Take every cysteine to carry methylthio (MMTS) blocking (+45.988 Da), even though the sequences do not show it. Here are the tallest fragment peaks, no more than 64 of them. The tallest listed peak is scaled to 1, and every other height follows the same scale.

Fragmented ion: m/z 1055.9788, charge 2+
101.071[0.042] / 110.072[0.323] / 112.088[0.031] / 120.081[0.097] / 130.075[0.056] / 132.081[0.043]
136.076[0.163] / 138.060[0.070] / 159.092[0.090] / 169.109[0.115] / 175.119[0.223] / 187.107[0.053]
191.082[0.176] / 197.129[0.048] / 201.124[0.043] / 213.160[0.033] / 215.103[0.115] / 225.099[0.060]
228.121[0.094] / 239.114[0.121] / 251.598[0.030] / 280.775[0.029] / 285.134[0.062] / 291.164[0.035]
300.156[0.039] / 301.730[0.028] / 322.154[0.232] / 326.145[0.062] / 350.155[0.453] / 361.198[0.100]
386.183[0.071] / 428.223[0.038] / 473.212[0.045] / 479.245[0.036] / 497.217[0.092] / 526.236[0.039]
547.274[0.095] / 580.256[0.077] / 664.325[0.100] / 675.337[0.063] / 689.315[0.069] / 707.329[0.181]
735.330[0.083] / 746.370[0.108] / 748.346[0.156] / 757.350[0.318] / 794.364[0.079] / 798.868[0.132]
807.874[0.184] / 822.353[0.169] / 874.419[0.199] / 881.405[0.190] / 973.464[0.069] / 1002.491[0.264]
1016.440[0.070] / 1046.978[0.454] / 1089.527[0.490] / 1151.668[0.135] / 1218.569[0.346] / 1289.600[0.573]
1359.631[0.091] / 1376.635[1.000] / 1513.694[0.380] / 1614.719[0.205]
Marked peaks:
- y13, 1376.635
- y12, 1289.600
- y10, 1089.527
- precursor-18^2+, 1046.978
- b2, 350.155
- y14, 1513.694
- y11, 1218.569
- imm H, 110.072
- y14^2+, 757.350
- y9, 1002.491
- a2, 322.154
- y1, 175.119
- y15, 1614.719
- y7, 874.419
- y16^2+, 881.405
- y15^2+, 807.874
- a5, 707.329
- b6, 822.353
- imm Y, 136.076
- y14-18^2+, 748.346
- y15-18^2+, 798.868
- int. TH, 239.114
- y5, 746.370
- y2, 361.198
- imm F, 120.081
- y3, 547.274
- b3, 497.217
- imm W, 159.092
- b5, 735.330
- a6, 794.364
- b4-18, 580.256
- int. FTH, 386.183
- y4, 675.337
- int. THS, 326.145
- int. HS, 225.099
- int. FTHS, 473.212
- imm Q, 101.071
- imm R-17, 112.088
Interpretation: YWFTHSAESGAGAAQWWR
Conf.: 99%
Close rivals: none
PTMs: none
Elemental formula: C99H127N27O26
Theoretical neutral mass: 2109.9446 Da
Precursor mass error: -0.7 ppm
Explained intensity: 82%
From protein: Lipase maturation factor 2 (LMF2, Q5ZKZ9)
Species: Gallus gallus
Observed mass: 2109.943 Da

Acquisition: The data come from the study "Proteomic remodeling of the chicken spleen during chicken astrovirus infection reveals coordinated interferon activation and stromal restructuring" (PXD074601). Organism: Gallus gallus. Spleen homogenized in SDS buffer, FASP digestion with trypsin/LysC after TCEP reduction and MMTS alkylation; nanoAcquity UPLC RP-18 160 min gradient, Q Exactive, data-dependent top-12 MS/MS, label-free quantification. Sample conditions: strain: specific-pathogen-free White Leghorn; material: spleen; time: 4 days post-infection. Enzymatic digestion was performed using trypsin. The instrument was Q Exactive.